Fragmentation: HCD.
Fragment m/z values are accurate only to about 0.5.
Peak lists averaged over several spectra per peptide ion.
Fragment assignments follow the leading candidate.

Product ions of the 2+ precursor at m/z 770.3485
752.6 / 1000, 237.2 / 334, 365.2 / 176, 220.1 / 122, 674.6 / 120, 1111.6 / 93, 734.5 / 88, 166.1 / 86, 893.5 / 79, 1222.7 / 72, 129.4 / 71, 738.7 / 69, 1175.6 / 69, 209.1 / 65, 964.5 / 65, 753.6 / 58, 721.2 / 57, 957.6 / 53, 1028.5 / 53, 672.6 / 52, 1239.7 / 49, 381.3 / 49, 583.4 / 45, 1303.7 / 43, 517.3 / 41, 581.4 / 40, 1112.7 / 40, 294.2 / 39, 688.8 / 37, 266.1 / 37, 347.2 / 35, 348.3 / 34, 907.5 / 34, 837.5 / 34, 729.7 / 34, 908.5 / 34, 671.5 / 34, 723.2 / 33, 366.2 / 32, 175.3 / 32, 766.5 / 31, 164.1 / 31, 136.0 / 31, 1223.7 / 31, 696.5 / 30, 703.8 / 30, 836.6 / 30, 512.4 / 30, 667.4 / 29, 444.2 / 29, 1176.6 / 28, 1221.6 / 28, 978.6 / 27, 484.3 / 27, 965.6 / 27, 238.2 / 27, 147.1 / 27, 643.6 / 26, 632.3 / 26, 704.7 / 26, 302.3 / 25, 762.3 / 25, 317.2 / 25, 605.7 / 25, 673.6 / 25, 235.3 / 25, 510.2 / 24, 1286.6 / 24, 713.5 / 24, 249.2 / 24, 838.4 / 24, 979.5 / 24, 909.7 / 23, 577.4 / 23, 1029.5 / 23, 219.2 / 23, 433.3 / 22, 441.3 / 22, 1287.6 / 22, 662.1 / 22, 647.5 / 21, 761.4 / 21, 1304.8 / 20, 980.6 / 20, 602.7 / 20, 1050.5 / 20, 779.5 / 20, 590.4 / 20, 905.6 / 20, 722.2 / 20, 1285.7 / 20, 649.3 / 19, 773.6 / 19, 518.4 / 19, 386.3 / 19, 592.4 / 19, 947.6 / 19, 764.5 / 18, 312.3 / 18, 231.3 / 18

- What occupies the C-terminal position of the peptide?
  Lysine, symbol K.

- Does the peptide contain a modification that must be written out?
  Yes. On the peptide: oxidation on M13.

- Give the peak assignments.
  m/z 147.1: y1
m/z 294.2: y2
m/z 381.3: y3
m/z 581.4: y5
m/z 1028.5: y10
m/z 1175.6: y11
m/z 1303.7: y12
m/z 237.2: b2
m/z 365.2: b3
m/z 512.4: b4
m/z 583.4: b5
m/z 1286.6: y12-17
m/z 219.2: b2-18
m/z 220.1: b2-17
m/z 347.2: b3-18
m/z 209.1: a2
m/z 484.3: a4
m/z 366.2: b3 iso1
m/z 1029.5: y10 iso1
m/z 1176.6: y11 iso1
m/z 1287.6: y12-17 iso1
m/z 1304.8: y12 iso1

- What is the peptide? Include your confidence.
  1. VHQFAGGFDAESM(+15.99)K | very high

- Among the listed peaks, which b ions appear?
  b2, b3, b4 and b5.

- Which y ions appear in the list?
  y1, y2, y3, y5, y10, y11 and y12.